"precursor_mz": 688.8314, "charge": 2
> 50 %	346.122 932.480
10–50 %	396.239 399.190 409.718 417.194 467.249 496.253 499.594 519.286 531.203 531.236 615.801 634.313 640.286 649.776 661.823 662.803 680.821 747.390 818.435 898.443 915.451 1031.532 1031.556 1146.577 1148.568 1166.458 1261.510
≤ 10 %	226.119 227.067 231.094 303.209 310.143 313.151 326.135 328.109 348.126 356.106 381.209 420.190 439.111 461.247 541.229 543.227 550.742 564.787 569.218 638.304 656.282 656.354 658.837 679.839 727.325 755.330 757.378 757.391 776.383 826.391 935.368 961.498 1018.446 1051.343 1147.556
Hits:
1. TEDVNALDSEKR (confident)
Modifications: none; Formula: C55H93N17O24; Calculated monoisotopic mass: 1375.6579 Da; Error: -7.0 ppm; Backbone bonds with an ion: 9 of 11; Taxon: Mus musculus; Neutral mass: 1375.648 Da
Ion assignments: {"231.094": "b2", "303.209": "y2", "328.109": "b3-H2O", "346.122": "b3", "409.718": "y7++", "519.286": "y4", "541.229": "b5-H2O", "564.787": "y10-H2O++", "634.313": "y5", "638.304": "y11++", "679.839": "precursor-H2O++", "747.390": "y6", "818.435": "y7", "915.451": "y8-NH3", "932.480": "y8", "1031.556": "y9", "1146.577": "y10"}

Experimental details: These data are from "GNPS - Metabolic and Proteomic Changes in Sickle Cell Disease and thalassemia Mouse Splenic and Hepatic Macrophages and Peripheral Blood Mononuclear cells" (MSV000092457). The sample material stems from Mus musculus. enzyme=trypsin. The mass spectrometer used for acquisition was timsTOF Pro 2.